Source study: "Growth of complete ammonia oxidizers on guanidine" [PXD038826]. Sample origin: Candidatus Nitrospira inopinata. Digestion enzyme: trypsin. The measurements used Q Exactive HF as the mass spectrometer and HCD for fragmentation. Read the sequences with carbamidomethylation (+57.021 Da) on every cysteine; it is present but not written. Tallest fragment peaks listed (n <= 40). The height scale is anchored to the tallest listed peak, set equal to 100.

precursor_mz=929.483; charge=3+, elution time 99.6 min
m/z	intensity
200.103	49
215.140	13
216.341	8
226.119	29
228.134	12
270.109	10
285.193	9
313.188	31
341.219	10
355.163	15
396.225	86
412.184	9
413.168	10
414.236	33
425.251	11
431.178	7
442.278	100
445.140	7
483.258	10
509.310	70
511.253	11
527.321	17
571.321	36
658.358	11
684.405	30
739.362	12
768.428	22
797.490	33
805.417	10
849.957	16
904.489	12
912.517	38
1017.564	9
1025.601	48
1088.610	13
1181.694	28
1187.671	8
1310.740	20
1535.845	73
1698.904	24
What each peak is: y(4) (442.278), y(5) (571.321), y(6) (684.405), y(7) (797.490), y(8) (912.517), y(9) (1025.601), y(11) (1181.694), y(12) (1310.740), y(14) (1535.845), y(14)++ (768.428), y(15) (1698.904), y(15)++ (849.957), b(2) (200.103), b(3) (313.188), b(4) (414.236), b(5) (527.321), b(6) (658.358), y(4)-NH3 (425.251), b(4)-H2O (396.225), b(5)-H2O (509.310), a(3) (285.193), int. LT (215.140), int. PQ (226.119), int. PQE (355.163), int. PQEG (412.184), int. DDTV (431.178), int. PQEGV (511.253)
Sequence: [+43.0058]-GVLTLMDDTVYPQEGVLDLLEPGLR
How sure: probable
Also possible: nothing close
Molecular formula: C123H200N30O41S; Intensity explained: 87%; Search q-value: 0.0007; Taxon: Candidatus Nitrospira; Observed mass: 2785.427 Da; Order not shown by the fragments: G1-V2, D7-V10, P12-Q13, G15-V16, P22-R25